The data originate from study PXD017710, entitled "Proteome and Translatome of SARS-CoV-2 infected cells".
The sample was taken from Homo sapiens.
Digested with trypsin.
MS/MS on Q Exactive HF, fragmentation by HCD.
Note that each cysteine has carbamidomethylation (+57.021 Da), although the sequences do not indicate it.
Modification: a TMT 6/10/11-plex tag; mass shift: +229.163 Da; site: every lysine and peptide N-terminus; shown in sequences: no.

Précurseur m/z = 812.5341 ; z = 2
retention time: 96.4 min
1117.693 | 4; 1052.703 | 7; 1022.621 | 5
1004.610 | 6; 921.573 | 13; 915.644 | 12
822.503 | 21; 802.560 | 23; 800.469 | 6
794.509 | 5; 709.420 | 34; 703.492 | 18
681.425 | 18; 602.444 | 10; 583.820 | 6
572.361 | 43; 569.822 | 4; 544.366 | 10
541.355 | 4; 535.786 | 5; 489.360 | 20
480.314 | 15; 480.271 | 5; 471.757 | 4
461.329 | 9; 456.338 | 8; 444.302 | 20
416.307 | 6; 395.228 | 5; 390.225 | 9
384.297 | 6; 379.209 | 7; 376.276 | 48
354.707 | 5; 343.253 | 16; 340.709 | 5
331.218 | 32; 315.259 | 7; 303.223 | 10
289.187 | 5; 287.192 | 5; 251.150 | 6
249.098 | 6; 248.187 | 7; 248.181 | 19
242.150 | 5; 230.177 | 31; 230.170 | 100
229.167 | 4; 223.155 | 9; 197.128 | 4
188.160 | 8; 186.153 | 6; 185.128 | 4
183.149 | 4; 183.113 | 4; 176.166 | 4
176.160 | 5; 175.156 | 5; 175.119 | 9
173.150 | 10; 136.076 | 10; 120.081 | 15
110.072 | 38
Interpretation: TLQHIVTLLK
P(correct): 99%
PTMs: only the fixed ones | Matched intensity: 65% | Cleavages seen: 9 of 9 | Species: Homo sapiens | Order not fixed by the main ion series: none
What each peak is: 110.072 -> immonium H; 223.155 -> int(HI-CO); 230.170 -> whole tag; 242.150 -> int(LQ); 251.150 -> int(HI); 303.223 -> a(1); 331.218 -> b(1); 376.276 -> y(1); 379.209 -> int(LQH); 416.307 -> a(2); 444.302 -> b(2); 489.360 -> y(2); 544.366 -> a(3); 572.361 -> b(3); 602.444 -> y(3); 681.425 -> a(4); 703.492 -> y(4); 709.420 -> b(4); 794.509 -> a(5); 802.560 -> y(5); 822.503 -> b(5); 915.644 -> y(6); 921.573 -> b(6); 1004.610 -> b(7)-H2O; 1022.621 -> b(7); 1052.703 -> y(7); 1117.693 -> b(8)-H2O